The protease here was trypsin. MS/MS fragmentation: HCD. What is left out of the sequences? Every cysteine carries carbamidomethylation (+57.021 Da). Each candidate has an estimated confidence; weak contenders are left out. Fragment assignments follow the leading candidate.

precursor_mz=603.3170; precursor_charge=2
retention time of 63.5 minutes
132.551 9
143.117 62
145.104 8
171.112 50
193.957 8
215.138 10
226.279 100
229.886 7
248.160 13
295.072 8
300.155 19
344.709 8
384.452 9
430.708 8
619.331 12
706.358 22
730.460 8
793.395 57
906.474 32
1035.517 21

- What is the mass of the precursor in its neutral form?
  1204.619 Da, found by subtracting 1.00728 from the m/z and multiplying the difference by 2.

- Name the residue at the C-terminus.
  Lysine, symbol K.

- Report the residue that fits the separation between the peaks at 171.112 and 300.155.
  Spacing 129.043 -> glutamate (E), residue mass 129.043.

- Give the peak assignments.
  248.160 y2; 619.331 y5; 706.358 y6; 793.395 y7; 906.474 y8; 1035.517 y9; 171.112 b2; 300.155 b3; 143.117 a2; 215.138 internal LT

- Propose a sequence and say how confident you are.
  1. GLELSSEELTK, probability 0.99

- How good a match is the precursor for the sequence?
  Expected m/z 603.3166; deviation +0.6 ppm.

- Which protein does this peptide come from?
  Peptidase M16C associated domain-containing protein (CHLRE_01g020918v5, A0A2K3E651, Chlamydomonas reinhardtii), residues 985 to 995.

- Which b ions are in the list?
  b2 and b3.

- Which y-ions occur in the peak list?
  y2, y5, y6, y7, y8 and y9.